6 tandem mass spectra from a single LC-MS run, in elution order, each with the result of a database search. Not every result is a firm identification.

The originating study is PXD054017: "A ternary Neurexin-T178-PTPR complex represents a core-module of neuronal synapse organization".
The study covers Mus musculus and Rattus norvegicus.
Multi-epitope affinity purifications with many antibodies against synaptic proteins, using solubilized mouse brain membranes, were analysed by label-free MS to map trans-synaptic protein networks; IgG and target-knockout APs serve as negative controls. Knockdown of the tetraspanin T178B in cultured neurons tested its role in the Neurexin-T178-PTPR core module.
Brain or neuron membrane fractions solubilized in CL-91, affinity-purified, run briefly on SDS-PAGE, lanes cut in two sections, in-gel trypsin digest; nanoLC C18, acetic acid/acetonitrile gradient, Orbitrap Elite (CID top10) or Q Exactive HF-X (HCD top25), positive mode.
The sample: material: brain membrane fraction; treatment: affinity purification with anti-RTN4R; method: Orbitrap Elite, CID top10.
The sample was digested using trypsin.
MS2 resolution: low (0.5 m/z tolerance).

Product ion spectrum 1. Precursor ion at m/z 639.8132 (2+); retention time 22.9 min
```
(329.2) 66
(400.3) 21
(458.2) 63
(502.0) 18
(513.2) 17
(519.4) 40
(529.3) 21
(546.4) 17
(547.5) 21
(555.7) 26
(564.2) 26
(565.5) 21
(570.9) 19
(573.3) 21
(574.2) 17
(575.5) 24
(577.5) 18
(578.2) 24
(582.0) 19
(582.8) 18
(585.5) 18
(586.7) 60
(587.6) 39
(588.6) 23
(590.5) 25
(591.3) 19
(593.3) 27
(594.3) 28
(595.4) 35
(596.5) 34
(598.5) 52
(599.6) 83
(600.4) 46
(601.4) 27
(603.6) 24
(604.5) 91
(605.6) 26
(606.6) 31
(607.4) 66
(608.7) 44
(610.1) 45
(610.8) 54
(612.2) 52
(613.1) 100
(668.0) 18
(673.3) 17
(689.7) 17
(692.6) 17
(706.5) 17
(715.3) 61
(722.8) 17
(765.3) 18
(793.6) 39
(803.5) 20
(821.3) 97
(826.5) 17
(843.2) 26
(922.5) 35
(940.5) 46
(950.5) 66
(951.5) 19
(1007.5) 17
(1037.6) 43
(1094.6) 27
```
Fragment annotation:
329.2	y3
458.2	y4
715.3	y7
940.5	y9
1037.6	y10
519.4	y10^2
1094.6	y11
564.2	b5
821.3	b8
950.5	b9
1007.5	b10
546.4	b5-H2O
803.5	b8-H2O
951.5	b9 iso1
Interpretation: (+27.99)-RGPPQAGEEGPR
Reliability: strong
Formula: C52H83N19O19 | Calculated mass: 1277.6113 Da | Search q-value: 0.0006 | Species: Mus musculus | Order not shown by the fragments: P4-Q5, A6-E8, P11-R12

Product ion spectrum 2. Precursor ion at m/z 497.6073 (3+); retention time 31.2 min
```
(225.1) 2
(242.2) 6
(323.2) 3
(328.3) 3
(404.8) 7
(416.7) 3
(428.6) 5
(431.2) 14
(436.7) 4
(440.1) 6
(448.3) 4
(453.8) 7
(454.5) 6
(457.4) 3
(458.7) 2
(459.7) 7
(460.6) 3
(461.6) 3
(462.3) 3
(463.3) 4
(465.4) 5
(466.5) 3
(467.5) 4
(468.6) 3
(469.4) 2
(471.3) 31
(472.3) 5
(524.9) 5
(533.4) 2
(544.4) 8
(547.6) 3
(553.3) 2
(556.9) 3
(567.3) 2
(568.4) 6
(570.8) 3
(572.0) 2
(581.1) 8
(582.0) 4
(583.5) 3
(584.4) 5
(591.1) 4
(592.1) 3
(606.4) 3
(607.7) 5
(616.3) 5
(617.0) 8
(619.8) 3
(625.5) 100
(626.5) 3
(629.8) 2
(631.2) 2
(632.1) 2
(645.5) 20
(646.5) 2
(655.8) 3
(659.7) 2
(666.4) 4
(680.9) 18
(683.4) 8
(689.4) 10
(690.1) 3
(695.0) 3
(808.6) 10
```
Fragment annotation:
431.2	y3
544.4	y4
645.5	y5
808.6	y6
625.5	y10^2
689.4	y11^2
242.2	b2
584.4	b5
683.4	b6
328.3	a3
646.5	y5 iso1
Interpretation: LQNNNVYTIAK(+57.02)R
Reliability: moderate

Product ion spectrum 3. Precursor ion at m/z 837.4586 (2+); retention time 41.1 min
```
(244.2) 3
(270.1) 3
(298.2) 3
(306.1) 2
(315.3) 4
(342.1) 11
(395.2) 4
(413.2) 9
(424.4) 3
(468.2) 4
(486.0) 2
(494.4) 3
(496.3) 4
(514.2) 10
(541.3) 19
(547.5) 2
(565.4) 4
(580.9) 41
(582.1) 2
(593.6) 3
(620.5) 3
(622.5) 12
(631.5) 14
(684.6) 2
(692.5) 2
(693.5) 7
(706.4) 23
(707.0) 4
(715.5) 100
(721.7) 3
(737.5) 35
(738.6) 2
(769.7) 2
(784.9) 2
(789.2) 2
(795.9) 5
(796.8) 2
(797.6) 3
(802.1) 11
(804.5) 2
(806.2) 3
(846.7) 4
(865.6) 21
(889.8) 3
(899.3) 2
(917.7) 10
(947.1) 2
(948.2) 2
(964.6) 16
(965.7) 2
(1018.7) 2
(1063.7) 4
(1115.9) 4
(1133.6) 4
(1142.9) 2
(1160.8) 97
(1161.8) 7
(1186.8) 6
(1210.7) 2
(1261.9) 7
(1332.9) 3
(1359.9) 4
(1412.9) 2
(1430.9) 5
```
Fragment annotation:
244.2	y2
315.3	y3
541.3	y5
737.5	y7
865.6	y8
964.6	y9
1063.7	y10
1160.8	y11
580.9	y11^2
1261.9	y12
631.5	y12^2
1332.9	y13
715.5	y14^2
342.1	b3
413.2	b4
514.2	b5
1133.6	b11
1359.9	b13
1430.9	b14
298.2	y3-NH3
706.4	y14-H2O^2
395.2	b4-H2O
496.3	b5-H2O
692.5	b7-H2O
622.5	y6-H2O or y12-H2O^2
738.6	y7 iso1
965.7	y9 iso1
1161.8	y11 iso1
Interpretation: (+27.99)-TDPATPVVKPVPEAPK
Reliability: strong
Formula: C76H124N18O24 | Calculated mass: 1672.9036 Da | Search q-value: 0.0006 | Order not shown by the fragments: T1-D2, P10-V11, P12-E13, P15-K16

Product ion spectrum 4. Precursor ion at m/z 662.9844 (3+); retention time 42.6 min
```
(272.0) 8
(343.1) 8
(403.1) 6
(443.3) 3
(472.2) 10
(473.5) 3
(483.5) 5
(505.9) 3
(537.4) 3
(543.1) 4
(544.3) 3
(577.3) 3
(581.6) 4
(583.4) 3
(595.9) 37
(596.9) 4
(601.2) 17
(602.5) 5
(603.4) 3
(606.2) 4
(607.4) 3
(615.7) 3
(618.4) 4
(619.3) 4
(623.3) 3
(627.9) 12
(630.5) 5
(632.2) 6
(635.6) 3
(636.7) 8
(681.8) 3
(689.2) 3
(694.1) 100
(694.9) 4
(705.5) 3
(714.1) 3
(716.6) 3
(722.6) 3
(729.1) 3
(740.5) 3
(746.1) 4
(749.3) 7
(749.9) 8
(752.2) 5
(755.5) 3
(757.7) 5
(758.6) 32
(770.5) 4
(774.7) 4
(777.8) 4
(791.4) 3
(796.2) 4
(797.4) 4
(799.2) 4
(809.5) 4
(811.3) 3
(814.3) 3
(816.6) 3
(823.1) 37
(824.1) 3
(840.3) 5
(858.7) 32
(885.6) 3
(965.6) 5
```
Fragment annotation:
618.4	y5
705.5	y6
965.6	y8
595.9	y10^2
694.1	y12^2
758.6	y13^2
823.1	y14^2
858.7	y15^2
272.0	b3
343.1	b4
472.2	b5
601.2	b6
636.7	y11-H2O^2 or y11-NH3^2
Interpretation: (+27.99)-GGEAEEPVPKPYSQDLSR
Reliability: strong
Formula: C85H131N23O32 | Calculated mass: 1985.9330 Da | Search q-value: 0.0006 | Species: Mus musculus | Order not shown by the fragments: G1-E3, P7-V8, P9-K10, P11-Y12, Q14-R18

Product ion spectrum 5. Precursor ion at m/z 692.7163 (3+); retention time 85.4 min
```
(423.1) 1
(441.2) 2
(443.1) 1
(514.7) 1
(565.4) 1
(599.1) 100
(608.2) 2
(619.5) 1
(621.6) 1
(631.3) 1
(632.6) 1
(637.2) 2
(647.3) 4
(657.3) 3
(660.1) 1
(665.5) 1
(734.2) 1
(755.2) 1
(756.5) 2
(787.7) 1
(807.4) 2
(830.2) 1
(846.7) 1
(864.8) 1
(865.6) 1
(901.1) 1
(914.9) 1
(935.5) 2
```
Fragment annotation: -
Interpretation: (+57.02)-NKPEIFELIQEIFAVTK
Reliability: very weak
Not ruled out: NK(+57.02)PEIFELIQEIFAVTK (very weak); NKPE(+57.02)IFELIQEIFAVTK (very weak); NKPEIFE(+57.02)LIQEIFAVTK (very weak)
The doubt is over which residue is modified.

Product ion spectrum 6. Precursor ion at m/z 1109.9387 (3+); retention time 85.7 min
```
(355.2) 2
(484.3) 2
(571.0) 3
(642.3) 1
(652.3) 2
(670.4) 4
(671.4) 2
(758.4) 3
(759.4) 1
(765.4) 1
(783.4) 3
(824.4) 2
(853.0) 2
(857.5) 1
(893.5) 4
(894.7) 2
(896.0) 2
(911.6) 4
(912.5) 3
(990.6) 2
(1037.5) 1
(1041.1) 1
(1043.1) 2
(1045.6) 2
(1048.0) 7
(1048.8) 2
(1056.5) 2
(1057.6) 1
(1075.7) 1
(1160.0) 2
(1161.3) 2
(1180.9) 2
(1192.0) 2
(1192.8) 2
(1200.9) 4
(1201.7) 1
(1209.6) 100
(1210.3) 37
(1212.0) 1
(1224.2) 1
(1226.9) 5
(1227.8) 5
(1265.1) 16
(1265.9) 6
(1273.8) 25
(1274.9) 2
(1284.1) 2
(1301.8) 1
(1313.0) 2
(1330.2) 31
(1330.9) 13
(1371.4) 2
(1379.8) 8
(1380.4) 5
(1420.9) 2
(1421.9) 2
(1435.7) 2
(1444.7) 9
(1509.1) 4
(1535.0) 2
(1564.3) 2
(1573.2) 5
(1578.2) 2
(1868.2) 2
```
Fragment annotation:
758.4	y6
1056.5	y9
1226.9	y11
1048.0	y18^2
1209.6	y21^2
1330.2	y23^2
670.4	b6
783.4	b7
1265.1	y22-NH3^2
893.5	b8-H2O
1330.9	b12-H2O
671.4	b6 iso1
759.4	y6 iso1
894.7	b8-H2O iso1
1057.6	y9 iso1
1227.8	y11 iso1
Interpretation: SPQEEVLQPLINLYGLLH(+57.02)GLQAVVVQQER
Reliability: very weak